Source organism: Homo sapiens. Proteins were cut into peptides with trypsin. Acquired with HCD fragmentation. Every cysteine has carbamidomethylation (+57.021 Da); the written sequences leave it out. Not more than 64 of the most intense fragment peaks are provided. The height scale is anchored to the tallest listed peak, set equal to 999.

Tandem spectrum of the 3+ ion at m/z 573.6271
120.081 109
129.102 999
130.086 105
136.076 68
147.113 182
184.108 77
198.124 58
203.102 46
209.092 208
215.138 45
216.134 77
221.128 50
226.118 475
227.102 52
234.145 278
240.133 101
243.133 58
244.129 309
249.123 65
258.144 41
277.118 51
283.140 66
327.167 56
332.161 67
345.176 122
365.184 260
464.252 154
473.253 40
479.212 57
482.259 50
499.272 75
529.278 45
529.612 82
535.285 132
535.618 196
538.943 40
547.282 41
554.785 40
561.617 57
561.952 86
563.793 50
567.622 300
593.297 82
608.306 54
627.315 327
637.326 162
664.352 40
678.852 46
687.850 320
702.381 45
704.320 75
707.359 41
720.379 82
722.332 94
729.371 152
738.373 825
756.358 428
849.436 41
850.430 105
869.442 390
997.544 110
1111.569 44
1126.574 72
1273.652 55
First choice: DKTTFEKLEYVMSK
Probability: 0.99
Modified residues: none
Formula: C77H123N17O25S
Theoretical neutral mass: 1717.8597 Da
Intensity explained: 87%
Protein match: Ras-specific guanine nucleotide-releasing factor RalGPS2 (RALGPS2, Q86X27)
Protein positions: 166-179
Organism: Homo sapiens
Neutral mass: 1717.859 Da
Peak annotations: {"120.081": "F immonium", "129.102": "y1-H2O", "130.086": "y1-NH3", "136.076": "Y immonium", "147.113": "y1", "203.102": "int. TT", "215.138": "int. LE-CO", "216.134": "a2", "221.128": "int. TF-CO", "226.118": "b2-H2O", "227.102": "b2-NH3", "234.145": "y2", "240.133": "int. EK-H2O", "243.133": "int. LE", "244.129": "b2", "249.123": "int. TF", "258.144": "int. EK", "277.118": "int. FE", "327.167": "b3-H2O", "345.176": "b3", "365.184": "y3", "464.252": "y4", "473.253": "b8-H2O 2+", "479.212": "int. TTFE", "482.259": "b8 2+", "499.272": "y8 2+", "535.285": "y13 3+", "535.618": "y13 3+ iso1", "554.785": "y9-H2O 2+", "563.793": "y9 2+", "567.622": "precursor-H2O 3+", "593.297": "b5", "627.315": "y5", "637.326": "y10 2+", "678.852": "y11-H2O 2+", "687.850": "y11 2+", "704.320": "b6-H2O", "722.332": "b6", "729.371": "y12-H2O 2+", "738.373": "y12 2+", "756.358": "y6", "850.430": "b7", "869.442": "y7", "997.544": "y8", "1126.574": "y9", "1273.652": "y10"}